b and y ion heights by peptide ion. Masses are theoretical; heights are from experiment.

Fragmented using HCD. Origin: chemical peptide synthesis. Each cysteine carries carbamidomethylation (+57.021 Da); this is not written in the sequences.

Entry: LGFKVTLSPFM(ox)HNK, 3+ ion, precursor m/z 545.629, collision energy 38
'1189.603','4' "y(10)+"
'1090.535','9' "y(9)+"
'989.487','7' "y(8)+"
'876.403','27' "y(7)+"
'846.508','13' "b(8)+"
'789.371','100' "y(6)+"
'761.398','14' "y(13)++"
'759.476','28' "b(7)+"
'692.318','51' "y(5)+"
'659.353','4' "y(11)++"
'646.392','66' "b(6)+"
'545.818','8' "b(10)++"
'446.276','18' "b(4)+"
'438.705','16' "y(7)++"
'398.215','87' "y(3)+"
'395.189','75' "y(6)++"
'346.663','4' "y(5)++"
'323.700','6' "b(6)++"
'318.181','10' "b(3)+"
'261.156','64' "y(2)+"
'171.113','62' "b(2)+"
'147.113','55' "y(1)+"

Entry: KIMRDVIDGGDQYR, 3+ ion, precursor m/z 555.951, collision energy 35
'923.422','12' "y(8)+"
'856.507','11' "b(7)+"
'810.338','86' "y(7)+"
'769.375','100' "y(13)++"
'743.423','28' "b(6)+"
'712.833','77' "y(12)++"
'695.311','95' "y(6)+"
'647.313','7' "y(11)++"
'644.355','22' "b(5)+"
'638.289','19' "y(5)+"
'581.268','7' "y(4)+"
'466.241','50' "y(3)+"
'428.757','12' "b(7)++"
'372.215','17' "b(6)++"
'338.182','6' "y(2)+"
'322.681','25' "b(5)++"
'242.186','14' "b(2)+"
'175.119','79' "y(1)+"

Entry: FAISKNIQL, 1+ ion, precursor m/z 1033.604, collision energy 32
'902.509','18' "b(8)+"
'774.451','58' "b(7)+"
'702.414','19' "y(6)+"
'661.367','100' "b(6)+"
'615.382','28' "y(5)+"
'547.324','24' "b(5)+"
'487.287','7' "y(4)+"
'419.229','28' "b(4)+"
'332.197','22' "b(3)+"
'219.113','36' "b(2)+"

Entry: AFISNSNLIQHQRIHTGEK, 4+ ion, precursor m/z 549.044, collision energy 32
'1233.645','5' "y(10)+"
'1105.586','9' "y(9)+"
'968.527','10' "y(8)+"
'931.485','100' "y(16)++"
'887.969','48' "y(15)++"
'880.471','4' "b(15)++"
'840.469','6' "y(7)+"
'830.948','85' "y(14)++"
'787.432','48' "y(13)++"
'730.410','37' "y(12)++"
'684.367','8' "y(6)+"
'673.868','71' "y(11)++"
'659.020','12' "y(17)+++"
'621.326','38' "y(16)+++"
'617.326','43' "y(10)++"
'592.315','17' "y(15)+++"
'571.283','10' "y(5)+"
'554.301','11' "y(14)+++"
'553.297','29' "y(9)++"
'484.767','8' "y(8)++"
'434.225','20' "y(4)+"
'419.229','3' "b(4)+"
'333.177','10' "y(3)+"
'332.197','5' "b(3)+"
'276.155','2' "y(2)+"
'219.113','71' "b(2)+"
'147.113','20' "y(1)+"